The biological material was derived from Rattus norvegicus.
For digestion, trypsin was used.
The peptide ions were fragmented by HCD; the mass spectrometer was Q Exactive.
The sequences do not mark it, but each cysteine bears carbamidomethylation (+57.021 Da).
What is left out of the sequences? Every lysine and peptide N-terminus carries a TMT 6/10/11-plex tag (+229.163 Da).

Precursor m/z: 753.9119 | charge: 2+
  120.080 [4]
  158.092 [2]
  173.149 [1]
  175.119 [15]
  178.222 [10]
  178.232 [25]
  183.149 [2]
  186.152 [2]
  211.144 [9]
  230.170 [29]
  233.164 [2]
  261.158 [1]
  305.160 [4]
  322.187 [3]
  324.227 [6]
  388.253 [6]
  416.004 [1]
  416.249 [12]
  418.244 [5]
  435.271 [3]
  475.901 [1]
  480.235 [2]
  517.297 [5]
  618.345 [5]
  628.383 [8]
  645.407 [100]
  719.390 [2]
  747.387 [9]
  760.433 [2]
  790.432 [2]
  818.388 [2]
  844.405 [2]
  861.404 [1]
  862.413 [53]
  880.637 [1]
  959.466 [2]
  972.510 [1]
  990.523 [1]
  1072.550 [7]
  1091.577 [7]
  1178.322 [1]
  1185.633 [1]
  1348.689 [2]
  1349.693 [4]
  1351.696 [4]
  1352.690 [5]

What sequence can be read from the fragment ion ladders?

The precursor appears at m/z 753.9119 with charge 2+; its neutral mass is 1505.809 Da.

y series, reading in from the C-terminus, initial value water plus a proton (19.018):
y1 175.119: +156.101 = R
y2 322.187: +147.068 = F
y3 435.271: +113.084 = L/I
y5 645.407: +210.136 = a gap, perhaps L/I + P
y6 760.433: +115.026 = D
y8 990.523: +230.090 = a gap, perhaps E + T, or M + V
y9 1091.577: +101.054 = T
Whole peptide (MH+) minus the last y ion: 415.24 = W with the terminal +229.16

The b ladder begins at 1.007 (a proton) and is read from the N-terminus:
b1 416.249: +415.242 = W with the terminal +229.16
b2 517.297: +101.048 = T
b3 618.345: +101.048 = T
b4 747.387: +129.042 = E
b5 862.413: +115.026 = D
b6 959.466: +97.053 = P
b7 1072.550: +113.084 = L/I
b8 1185.633: +113.083 = L/I
The last b ion falls 303.17 short of MH+ minus water, which corresponds to a gap, perhaps F + R

We match the spectrum to WTTEDPLLFR, calculated mass 1505.808 Da. The masses do not tell L from I, so that choice is not read from the ladders.

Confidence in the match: firm
Fragment annotation: {"Imm-F": 120.080, "y1-NH3": 158.092, "y1": 175.119, "int PL-CO": 183.149, "int PL": 211.144, "whole tag": 230.170, "int LF-CO": 233.164, "int LF": 261.158, "y2-NH3": 305.160, "y2": 322.187, "int PLL": 324.227, "a1": 388.253, "b1": 416.249, "y3-NH3": 418.244, "y3": 435.271, "b2": 517.297, "b3": 618.345, "y5-NH3": 628.383, "y5": 645.407, "a4": 719.390, "b4": 747.387, "y6": 760.433, "b5-H2O": 844.405, "b5": 862.413, "b6": 959.466, "y8-H2O": 972.510, "y8": 990.523, "b7": 1072.550, "y9": 1091.577, "b8": 1185.633}